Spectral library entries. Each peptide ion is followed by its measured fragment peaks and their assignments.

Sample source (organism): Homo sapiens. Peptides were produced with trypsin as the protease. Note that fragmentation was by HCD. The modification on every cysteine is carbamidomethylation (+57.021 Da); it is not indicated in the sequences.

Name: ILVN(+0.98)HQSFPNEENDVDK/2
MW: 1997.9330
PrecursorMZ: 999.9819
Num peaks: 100
110.073 4 immonium H
129.104 4 y1-H2O
130.088 5 y1-NH3
147.115 17 y1
156.078 4
195.568 1
196.798 2
199.182 19 a2
208.073 2
225.100 14 N(+0.98)H-CO internal
226.121 2
227.178 38 b2
244.132 2 y2-H2O
245.116 2 y2-NH3
252.112 2
253.096 8 N(+0.98)H internal
262.143 34 y2
266.126 8 HQ internal
281.091 2
341.150 3 PNE internal
352.167 7 VN(+0.98)H internal
361.213 22 y3
365.630 2
381.156 12 N(+0.98)HQ internal
423.870 2
433.487 2
450.180 2
465.249 3 LVN(+0.98)H internal
468.191 3 N(+0.98)HQS internal
470.197 3 PNEE internal
476.239 14 y4
480.224 5 VN(+0.98)HQ internal
493.246 3
500.230 4 HQSF internal
550.342 9 a5
560.333 2 b5-H2O
560.543 3
567.389 2
577.351 4
578.338 29 b5
584.236 2 PNEEN internal
590.287 21 y5
593.311 3
595.360 3
597.248 8
615.266 7
688.385 4 b6-H2O
696.324 3
699.262 10 PNEEND internal
700.253 3
705.420 4
706.398 19 b6
714.333 3
719.328 15 y6
775.417 9 b7-H2O
779.848 33 y13++
793.428 15 b7
798.329 4
819.863 5
827.416 4
828.367 15 y14-H2O++
828.855 18 y14-NH3++
837.366 43 y14++
848.375 11 y7
877.901 8 y15-H2O++
878.401 14 y15-NH3++
878.890 3
886.901 34 y15++
912.508 4 a8
913.367 9
922.490 20 b8-H2O
934.935 3 y16-NH3++
939.522 4
940.505 32 b8
943.443 8 y16++
943.948 10 y16++ M+1
962.421 4 y8
981.979 3
990.980 51 p-H2O++
1041.464 3 y9-H2O
1042.448 8 y9-NH3
1059.473 100 y9
1061.457 9
1121.077 3
1206.538 28 y10
1280.643 7 b11
1293.575 46 y11
1295.592 3
1404.614 28 y12-NH3
1409.695 10 b12
1410.717 3
1421.631 19 y12
1558.711 7 y13
1638.753 7 b14
1673.731 14 y14
1674.703 10
1737.852 4 b15
1738.821 8
1852.891 3
1853.805 4
Chance of being right: 0.99